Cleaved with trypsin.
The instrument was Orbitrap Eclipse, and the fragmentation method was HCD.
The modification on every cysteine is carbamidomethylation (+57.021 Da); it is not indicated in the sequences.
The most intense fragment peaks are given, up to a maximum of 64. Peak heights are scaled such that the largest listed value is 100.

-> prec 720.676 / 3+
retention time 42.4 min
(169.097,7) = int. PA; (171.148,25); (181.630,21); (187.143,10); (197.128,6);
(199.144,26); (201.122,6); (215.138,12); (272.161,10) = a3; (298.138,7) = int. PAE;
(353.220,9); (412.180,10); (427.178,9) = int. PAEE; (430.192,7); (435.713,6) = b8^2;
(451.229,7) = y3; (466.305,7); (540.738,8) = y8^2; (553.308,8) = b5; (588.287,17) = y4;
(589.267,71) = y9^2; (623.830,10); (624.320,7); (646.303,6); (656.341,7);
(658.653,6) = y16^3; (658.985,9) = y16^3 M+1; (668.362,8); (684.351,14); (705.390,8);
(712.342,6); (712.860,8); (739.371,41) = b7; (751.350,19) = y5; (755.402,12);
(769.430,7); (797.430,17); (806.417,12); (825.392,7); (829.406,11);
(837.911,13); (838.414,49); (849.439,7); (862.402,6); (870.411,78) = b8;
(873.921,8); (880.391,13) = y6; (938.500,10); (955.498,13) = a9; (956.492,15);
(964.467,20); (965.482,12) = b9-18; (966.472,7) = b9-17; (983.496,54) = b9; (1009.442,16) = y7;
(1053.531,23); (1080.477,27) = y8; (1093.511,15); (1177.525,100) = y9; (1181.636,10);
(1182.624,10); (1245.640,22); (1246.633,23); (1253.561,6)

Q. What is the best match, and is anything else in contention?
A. ADLRPADMIPAEEYHFER
How sure: 99%
Competing matches: none in contention